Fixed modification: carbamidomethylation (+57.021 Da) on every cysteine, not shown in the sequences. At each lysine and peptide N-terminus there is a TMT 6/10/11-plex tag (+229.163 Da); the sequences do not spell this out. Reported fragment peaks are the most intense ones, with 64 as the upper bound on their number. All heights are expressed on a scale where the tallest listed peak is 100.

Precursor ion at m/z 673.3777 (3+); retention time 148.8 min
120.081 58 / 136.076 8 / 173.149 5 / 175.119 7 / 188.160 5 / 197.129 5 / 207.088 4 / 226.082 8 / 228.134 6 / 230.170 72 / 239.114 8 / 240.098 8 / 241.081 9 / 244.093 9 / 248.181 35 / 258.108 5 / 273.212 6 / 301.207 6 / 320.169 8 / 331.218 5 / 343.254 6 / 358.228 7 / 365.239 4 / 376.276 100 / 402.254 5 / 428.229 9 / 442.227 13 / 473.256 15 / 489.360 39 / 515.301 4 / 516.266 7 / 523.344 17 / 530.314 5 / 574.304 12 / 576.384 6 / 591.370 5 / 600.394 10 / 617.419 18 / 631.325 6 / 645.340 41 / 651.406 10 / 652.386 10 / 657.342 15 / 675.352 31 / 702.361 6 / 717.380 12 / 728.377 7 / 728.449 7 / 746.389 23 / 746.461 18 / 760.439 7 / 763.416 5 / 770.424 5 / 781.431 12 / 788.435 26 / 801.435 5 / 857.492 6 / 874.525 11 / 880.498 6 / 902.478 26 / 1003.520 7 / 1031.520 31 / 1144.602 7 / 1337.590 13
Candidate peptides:
  QDTTLNELQEQLK 0.99
PTMs: only the fixed ones | Theoretical neutral mass: 2017.1097 Da | Mass error: +0.8 ppm | Explained intensity: 55% | Bond coverage: 12 of 12 | Source protein: Golgin subfamily A member 4 (GOLGA4, Q13439) | Position in protein: 1104-1116
Annotated peaks: {"NE-H2O internal": 226.082, "LN internal": 228.134, "cleaved tag": 230.170, "QE-H2O internal": 240.098, "NE internal": 244.093, "QE internal": 258.108, "b1": 358.228, "y1": 376.276, "b2": 473.256, "y2": 489.360, "b3": 574.304, "y3-NH3": 600.394, "y3": 617.419, "b4-H2O": 657.342, "b4": 675.352, "y4-H2O": 728.449, "y4": 746.461, "a5": 760.439, "b5-H2O": 770.424, "b5": 788.435, "y5-NH3": 857.492, "y5": 874.525, "b6": 902.478, "a7": 1003.520, "b7": 1031.520, "b8": 1144.602}

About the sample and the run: The origin of the sample is Homo sapiens. Conditions of this sample: material: lung tissue; clinical group: never-smoker lung adenocarcinoma without EGFR or ALK alteration; extract: tryptic peptides, high-pH reversed-phase fraction, global proteome; fraction: 4. Proteins were proteolysed with trypsin. Instrument: Q Exactive; fragmentation: HCD.